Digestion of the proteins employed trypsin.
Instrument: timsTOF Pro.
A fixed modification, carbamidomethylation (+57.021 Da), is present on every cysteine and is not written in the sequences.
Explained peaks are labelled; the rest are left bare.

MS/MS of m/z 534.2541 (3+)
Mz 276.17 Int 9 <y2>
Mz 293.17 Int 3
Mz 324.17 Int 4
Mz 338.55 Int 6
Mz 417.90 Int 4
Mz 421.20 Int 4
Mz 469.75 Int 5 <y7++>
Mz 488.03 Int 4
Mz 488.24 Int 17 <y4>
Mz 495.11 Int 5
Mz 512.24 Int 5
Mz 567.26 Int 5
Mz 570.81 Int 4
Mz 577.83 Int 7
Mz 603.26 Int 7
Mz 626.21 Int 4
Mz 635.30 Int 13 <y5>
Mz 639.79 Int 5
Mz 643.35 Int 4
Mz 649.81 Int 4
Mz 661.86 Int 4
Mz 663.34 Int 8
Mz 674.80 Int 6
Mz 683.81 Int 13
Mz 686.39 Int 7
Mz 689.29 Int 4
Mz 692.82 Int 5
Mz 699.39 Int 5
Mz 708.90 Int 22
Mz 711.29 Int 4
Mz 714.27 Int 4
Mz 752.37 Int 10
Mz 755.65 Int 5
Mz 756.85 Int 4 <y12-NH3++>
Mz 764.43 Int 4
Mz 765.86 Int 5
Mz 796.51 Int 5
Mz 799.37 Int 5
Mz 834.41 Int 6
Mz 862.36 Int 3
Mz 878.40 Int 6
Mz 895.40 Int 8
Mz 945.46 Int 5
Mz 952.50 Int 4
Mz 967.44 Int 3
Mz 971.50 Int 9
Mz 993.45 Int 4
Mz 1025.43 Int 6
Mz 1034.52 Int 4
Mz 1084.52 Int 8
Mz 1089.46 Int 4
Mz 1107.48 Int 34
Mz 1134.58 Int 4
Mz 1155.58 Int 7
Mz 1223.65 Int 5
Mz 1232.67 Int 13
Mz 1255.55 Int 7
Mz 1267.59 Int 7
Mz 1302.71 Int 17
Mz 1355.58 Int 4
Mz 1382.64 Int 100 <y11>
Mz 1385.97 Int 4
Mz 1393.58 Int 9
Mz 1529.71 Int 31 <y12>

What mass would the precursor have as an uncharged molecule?
1599.740 Da, obtained as 3 × (m/z − 1.00728).

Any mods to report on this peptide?
None.

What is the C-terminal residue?
R (arginine).

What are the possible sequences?
AFNDSQRFFPDTR
Certainty: 98%

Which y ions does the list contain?
y2, y4, y5, y7, y11 and y12.